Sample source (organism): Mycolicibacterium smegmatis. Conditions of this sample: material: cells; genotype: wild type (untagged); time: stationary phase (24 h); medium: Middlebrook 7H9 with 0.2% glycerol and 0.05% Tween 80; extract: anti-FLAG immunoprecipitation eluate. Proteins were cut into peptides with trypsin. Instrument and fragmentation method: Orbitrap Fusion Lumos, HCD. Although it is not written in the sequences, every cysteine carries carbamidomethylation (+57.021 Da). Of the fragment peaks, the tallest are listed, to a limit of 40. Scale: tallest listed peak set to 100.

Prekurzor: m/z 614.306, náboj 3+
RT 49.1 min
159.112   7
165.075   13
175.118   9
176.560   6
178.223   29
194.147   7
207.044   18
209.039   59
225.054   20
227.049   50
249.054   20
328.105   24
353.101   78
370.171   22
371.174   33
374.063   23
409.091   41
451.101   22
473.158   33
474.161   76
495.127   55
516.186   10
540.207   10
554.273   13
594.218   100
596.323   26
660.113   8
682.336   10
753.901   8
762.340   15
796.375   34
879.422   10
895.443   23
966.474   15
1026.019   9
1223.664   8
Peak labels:
- y1, 175.118
- y4, 554.273
- y5, 682.336
- b7, 762.340
- y6, 796.375
- y7, 895.443
- y8, 966.474
Potential peptides:
1. TFAEQANLAVNQTFMR (highly likely, 90%)
Mods: none; Chemical formula: C80H125N23O25S; Intensity explained: 13%; Bonds covered: 7 of 15; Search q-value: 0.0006; Protein: Protein-export membrane protein SecF (secF, I7G111); Taxon: Mycolicibacterium smegmatis; Precursor neutral mass: 1839.896 Da